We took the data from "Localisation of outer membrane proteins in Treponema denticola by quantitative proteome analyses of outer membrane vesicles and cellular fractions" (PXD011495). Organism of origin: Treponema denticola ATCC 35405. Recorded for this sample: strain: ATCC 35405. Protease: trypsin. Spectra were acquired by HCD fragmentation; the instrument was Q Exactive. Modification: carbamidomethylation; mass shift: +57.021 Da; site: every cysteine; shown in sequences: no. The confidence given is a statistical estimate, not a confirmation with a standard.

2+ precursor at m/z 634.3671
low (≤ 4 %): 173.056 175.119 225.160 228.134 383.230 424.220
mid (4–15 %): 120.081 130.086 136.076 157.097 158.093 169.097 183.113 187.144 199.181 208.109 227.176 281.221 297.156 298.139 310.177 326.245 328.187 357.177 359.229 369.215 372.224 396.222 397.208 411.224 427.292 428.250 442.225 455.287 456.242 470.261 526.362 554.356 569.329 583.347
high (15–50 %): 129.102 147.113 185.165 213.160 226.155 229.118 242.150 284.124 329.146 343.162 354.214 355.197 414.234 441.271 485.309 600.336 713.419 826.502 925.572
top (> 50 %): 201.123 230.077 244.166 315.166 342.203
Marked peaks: 129.102 y1-H2O; 130.086 y1-NH3; 147.113 y1; 226.155 y2-H2O; 230.077 b3; 244.166 y2; 315.166 a4; 326.245 int(IVL); 328.187 int(DIV); 342.203 int(LLD); 343.162 b4; 354.214 y3-H2O; 355.197 y3-NH3; 357.177 int(DIQ); 372.224 y3; 414.234 a5; 424.220 b5-H2O; 441.271 int(DIVL); 442.225 b5; 455.287 int(LLDI); 470.261 int(LDIQ); 485.309 y4; 600.336 y5; 713.419 y6; 826.502 y7; 925.572 y8
Likeliest peptide: GGDIVLLDIQPK (very strong)
Modified residues: none | Elemental formula: C57H98N14O18 | Precursor error: +1.0 ppm | Bonds covered: 9 of 11 | From protein: Anti-sigma factor antagonist (TDE_2083, Q73KY4) | Location: 92-103 | Organism: Treponema denticola | Measured neutral mass: 1266.720 Da | Stretches of unproven order: G1-D3